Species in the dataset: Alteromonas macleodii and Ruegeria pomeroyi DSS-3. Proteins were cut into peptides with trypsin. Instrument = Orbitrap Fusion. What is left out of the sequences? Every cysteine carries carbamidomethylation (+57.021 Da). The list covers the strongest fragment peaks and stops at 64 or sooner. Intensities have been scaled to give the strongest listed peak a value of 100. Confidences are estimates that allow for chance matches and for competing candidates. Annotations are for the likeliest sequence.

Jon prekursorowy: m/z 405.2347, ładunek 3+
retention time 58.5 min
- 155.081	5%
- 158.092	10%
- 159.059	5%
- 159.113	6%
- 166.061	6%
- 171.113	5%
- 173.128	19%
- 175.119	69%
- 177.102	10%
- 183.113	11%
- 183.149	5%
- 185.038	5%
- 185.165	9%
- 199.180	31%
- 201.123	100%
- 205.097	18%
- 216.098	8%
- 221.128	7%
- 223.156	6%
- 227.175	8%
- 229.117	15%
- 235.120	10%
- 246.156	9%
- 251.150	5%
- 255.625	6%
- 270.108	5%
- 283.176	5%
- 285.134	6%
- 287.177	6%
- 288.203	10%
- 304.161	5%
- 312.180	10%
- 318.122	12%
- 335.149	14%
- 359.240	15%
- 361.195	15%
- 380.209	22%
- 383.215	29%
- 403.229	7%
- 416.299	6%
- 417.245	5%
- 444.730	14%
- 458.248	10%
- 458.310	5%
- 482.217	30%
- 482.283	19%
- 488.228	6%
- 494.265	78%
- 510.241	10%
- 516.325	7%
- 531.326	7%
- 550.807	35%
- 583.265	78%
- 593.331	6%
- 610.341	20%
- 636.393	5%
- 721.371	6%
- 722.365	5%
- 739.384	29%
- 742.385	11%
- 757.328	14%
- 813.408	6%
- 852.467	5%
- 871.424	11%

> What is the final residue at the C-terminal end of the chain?
R (arginine).

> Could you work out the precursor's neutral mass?
The value is 1212.682 Da, the product of (m/z − 1.00728) and 3.

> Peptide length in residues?
It contains 10 residues.

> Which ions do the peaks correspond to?
494.265 y8++ | 175.119 y1 | 550.807 y9++ | 199.180 a2 | 380.209 y6++ | 444.730 y7++ | 871.424 y7-NH3 | 742.385 y6-NH3 | 158.092 y1-NH3 | 227.175 b2 | 287.177 y4++ | 417.245 y3 | 304.161 y2

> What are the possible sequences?
LLVEGERLER
ID confidence: 0.99
Other candidates: none
Likely also present: FGASIEQVAHR (3+), giving 205.097 b2 | 312.180 y2 | 383.215 y3 | 482.283 y4 | 610.341 y5 | 739.384 y6 | 852.467 y7